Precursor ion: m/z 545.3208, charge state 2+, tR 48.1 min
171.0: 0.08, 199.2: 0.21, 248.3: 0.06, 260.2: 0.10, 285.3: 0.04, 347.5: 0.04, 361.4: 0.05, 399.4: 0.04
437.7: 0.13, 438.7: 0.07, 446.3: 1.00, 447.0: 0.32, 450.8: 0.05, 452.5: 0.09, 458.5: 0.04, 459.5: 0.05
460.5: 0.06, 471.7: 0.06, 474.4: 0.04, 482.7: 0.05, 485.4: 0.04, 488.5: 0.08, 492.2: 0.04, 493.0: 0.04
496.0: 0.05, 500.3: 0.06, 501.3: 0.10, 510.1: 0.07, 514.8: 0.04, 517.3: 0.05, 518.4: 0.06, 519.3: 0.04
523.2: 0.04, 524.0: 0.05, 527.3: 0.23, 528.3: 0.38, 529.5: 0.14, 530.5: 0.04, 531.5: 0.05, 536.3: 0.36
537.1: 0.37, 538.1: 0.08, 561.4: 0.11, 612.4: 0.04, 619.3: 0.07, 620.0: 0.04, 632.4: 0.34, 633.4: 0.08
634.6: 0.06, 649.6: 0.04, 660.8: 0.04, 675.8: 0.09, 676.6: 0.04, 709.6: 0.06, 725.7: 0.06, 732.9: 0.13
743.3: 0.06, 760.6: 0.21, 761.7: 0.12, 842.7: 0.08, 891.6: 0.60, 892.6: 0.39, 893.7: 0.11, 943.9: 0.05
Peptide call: VVMQATLVTK
Est. probability: 99%
Lower-ranked matches: n/a
Molecular formula: C48H88N12O14S
Calculated mass: 1088.6264 Da
Mass error: +0.6 ppm
Matched intensity: 49%
Bond coverage: 7 of 9
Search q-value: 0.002
Protein: Jumonji, AT rich interactive domain protein 2 (Jarid2, Q9VT00)
Protein positions: 1612-1621
Residues the ladder does not order: T9-K10
Peak labels: y2 at 248.3, y3 at 347.5, y4 at 460.5, y5 at 561.4, y6 at 632.4, y7 at 760.6, y8 at 891.6, y8 2+ at 446.3, b2 at 199.2, b4 at 458.5, b8 at 842.7, b6-H2O at 612.4, a2 at 171.0, precursor-H2O 2+ at 536.3, y6 isotope at 633.4, y7 isotope at 761.7, y8 isotope at 892.6

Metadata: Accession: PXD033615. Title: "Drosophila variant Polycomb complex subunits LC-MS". Organism: Drosophila melanogaster. Proteolysis: trypsin. The data were collected using CID fragmentation. Fragments were measured at unit resolution, so match them within 0.5 m/z.